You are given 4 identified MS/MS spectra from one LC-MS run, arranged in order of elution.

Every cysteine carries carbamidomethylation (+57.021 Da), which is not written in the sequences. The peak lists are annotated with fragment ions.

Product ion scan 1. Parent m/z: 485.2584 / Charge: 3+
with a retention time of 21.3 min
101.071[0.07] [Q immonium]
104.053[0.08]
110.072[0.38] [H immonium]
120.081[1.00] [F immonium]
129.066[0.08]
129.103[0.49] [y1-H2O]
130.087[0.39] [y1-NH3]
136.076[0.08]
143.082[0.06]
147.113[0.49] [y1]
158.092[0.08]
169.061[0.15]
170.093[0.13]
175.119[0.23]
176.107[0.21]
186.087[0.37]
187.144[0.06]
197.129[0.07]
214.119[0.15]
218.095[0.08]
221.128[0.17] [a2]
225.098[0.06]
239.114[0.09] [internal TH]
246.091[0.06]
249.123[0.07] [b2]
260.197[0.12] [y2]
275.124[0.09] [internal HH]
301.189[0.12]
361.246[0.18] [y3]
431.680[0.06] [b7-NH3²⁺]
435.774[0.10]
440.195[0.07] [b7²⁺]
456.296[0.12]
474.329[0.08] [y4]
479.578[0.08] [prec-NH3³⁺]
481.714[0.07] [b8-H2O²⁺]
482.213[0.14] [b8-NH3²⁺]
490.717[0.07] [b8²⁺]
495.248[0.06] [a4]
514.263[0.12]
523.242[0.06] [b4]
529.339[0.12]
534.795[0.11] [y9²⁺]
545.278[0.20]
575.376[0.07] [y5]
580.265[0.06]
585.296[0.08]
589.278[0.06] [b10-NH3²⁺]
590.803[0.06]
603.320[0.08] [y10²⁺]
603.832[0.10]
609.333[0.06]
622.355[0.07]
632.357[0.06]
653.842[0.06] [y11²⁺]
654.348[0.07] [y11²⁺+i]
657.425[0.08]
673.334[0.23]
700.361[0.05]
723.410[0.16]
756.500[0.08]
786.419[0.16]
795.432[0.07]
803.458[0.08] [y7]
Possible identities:
1. FTHHQNNTITLK (prob. 0.99)
Further peaks fit a co-eluting peptide: GQIGAPM(+15.99)PGK/2 at m/z 486.25, with 186.087 [b2], 301.189 [y3], 545.278 [y5], 673.334 [y7], 786.419 [y8]

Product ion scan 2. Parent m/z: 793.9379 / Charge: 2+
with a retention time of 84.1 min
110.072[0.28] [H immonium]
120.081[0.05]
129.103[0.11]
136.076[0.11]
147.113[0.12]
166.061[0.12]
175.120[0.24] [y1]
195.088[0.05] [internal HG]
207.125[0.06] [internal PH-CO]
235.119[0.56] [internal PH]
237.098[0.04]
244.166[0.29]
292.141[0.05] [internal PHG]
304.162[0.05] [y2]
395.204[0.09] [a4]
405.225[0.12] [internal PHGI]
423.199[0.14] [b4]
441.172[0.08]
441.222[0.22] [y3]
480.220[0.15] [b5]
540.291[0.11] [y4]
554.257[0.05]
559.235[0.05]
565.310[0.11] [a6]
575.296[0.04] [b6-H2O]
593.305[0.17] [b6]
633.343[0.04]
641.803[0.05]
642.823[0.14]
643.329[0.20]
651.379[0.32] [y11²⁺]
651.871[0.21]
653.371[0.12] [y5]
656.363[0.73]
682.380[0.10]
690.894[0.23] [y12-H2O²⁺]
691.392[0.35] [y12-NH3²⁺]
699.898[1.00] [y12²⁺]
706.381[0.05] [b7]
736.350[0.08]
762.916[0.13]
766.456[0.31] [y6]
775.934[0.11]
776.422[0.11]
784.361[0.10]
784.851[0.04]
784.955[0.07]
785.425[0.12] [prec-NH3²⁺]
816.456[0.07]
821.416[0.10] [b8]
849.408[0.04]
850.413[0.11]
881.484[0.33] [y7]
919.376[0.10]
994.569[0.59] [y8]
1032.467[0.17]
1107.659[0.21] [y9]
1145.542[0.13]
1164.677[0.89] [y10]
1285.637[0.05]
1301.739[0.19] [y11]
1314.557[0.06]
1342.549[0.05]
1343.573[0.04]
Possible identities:
1. TSPHGILDILVHER (prob. 0.99)

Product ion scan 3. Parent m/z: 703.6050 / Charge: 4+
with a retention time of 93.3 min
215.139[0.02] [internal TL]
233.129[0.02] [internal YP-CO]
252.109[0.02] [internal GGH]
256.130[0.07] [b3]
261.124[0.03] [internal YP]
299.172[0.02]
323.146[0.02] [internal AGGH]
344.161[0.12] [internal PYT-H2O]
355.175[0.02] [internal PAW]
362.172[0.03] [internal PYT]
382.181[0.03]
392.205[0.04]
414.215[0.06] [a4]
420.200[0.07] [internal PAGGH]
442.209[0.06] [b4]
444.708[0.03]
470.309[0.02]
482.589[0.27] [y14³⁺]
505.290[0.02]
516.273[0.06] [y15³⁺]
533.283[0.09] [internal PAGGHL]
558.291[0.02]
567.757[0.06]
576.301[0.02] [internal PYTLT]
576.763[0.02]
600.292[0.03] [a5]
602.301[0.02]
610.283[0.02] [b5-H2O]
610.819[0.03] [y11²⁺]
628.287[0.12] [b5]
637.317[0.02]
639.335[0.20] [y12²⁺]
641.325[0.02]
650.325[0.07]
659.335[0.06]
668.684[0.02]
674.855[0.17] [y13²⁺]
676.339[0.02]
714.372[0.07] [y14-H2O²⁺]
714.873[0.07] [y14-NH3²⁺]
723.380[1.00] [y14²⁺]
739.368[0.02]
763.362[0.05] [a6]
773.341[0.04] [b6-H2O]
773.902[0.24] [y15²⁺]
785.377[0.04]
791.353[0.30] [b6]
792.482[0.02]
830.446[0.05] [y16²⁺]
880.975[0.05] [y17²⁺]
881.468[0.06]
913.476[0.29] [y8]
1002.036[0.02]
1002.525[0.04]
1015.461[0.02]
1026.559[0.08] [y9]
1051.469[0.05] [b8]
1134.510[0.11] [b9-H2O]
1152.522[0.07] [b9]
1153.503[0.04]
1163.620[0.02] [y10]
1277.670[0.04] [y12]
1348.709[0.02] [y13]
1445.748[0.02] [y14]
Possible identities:
1. SPAWWYPYTLTPAGGHLPRPEASEK (prob. 0.99)

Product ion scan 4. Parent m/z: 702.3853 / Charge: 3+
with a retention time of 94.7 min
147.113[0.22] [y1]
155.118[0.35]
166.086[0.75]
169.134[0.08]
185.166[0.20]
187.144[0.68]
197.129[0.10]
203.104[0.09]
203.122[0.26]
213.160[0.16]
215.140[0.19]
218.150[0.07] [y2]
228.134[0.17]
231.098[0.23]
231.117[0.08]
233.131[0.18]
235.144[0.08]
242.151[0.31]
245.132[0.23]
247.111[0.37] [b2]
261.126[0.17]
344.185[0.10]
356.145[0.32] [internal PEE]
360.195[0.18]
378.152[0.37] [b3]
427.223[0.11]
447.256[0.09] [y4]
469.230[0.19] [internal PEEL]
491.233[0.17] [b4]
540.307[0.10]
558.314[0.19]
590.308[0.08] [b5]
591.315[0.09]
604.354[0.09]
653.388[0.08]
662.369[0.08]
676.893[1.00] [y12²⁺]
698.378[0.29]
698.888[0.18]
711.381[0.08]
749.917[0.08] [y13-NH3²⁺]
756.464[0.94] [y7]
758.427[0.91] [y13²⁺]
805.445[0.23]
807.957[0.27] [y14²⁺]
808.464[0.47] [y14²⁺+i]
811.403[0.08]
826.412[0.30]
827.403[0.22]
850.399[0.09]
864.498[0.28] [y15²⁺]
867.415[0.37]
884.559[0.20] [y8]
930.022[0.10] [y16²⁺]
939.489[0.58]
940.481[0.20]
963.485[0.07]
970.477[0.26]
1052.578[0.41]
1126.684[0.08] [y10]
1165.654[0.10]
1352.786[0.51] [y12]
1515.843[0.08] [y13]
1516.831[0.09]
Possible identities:
1. VM(+15.99)MLVYPEELKPVLTQAK (prob. 0.95)

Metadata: Source species: Homo sapiens. Recorded for this sample: treatment: SP1 motif DNA; method: label-free. For digestion, trypsin was used. Fragmented using HCD.